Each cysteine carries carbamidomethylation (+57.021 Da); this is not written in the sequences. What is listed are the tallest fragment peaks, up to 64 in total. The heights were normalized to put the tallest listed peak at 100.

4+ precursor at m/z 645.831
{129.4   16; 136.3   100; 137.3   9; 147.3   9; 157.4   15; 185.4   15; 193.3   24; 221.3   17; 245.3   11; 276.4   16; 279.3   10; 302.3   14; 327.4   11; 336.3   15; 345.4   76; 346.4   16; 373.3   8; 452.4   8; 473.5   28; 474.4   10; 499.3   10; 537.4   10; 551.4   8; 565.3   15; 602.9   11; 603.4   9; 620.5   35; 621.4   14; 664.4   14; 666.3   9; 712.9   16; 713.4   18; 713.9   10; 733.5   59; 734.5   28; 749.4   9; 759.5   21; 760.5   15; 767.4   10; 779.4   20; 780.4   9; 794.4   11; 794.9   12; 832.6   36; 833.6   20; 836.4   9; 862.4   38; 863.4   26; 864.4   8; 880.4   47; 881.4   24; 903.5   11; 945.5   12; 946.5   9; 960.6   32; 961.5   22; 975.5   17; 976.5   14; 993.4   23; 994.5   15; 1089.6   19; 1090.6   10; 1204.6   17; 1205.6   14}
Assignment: LAENHVDTLYGYDEGAVLFKPTK
Certainty: 99%
Molecular formula: C118H178N28O37
Monoisotopic mass: 2579.2908 Da
Protein: Phosphoribosyl-AMP cyclohydrolase (Tery_2918, Q110I9)
Protein's organism: Trichodesmium erythraeum
Observed mass: 2579.295 Da
Peak annotations: y1 147.3, y3 345.4, y4 473.5, y5 620.5, y6 733.5, y7 832.6, y8 903.5, y8(2+) 452.4, y9 960.6, y10 1089.6, y11 1204.6, y11(2+) 602.9, y13(2+) 712.9, y14(2+) 794.4, b5 565.3, b6 664.4, b7 779.4, b8 880.4, b9 993.4, b8-H2O 862.4, b9-H2O 975.5, Imm-Y 136.3, y4 M+1 474.4, y5 M+1 621.4, y6 M+1 734.5, b7 M+1 780.4, y7 M+1 833.6, b8-H2O M+1 863.4, b8 M+1 881.4, y9 M+1 961.5, b9 M+1 994.5, y10 M+1 1090.6, y11 M+1 1205.6

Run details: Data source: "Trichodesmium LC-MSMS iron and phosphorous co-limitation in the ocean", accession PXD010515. The origin of the sample is Trichodesmium erythraeum IMS101. Conditions of this sample: strain: IMS101. The peptides come from proteins digested with trypsin. Run on Orbitrap Fusion. Fragment tolerance: 0.5 m/z.